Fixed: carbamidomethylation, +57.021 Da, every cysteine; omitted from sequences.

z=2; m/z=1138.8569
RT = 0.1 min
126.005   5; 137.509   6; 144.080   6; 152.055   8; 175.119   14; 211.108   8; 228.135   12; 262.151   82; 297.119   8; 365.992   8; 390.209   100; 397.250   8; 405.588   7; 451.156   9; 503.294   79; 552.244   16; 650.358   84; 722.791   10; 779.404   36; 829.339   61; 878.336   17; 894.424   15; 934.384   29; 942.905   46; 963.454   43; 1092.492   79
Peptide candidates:
  INS(+79.97)S(+79.97)GES(+79.97)GDES(+79.97)DEFLQSR - probable, 95%
Calculated mass: 2275.6998 Da
Intensity explained: 69%
Protein: Eukaryotic translation initiation factor 5B (EIF5B, O60841)
Protein's organism: Homo sapiens
Neutral mass: 2275.699 Da
Order taken from the database: I1-N2, S3-S11
Peak identities: 175.119 = y1, 211.108 = b2-NH3, 228.135 = b2, 262.151 = y2, 390.209 = y3, 503.294 = y4, 650.358 = y5, 779.404 = y6, 894.424 = y7, 963.454 = y8-H3PO4, 1092.492 = y9-H3PO4

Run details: The sample analysed here came from Homo sapiens. enzyme=trypsin. Recorded on Q Exactive Plus.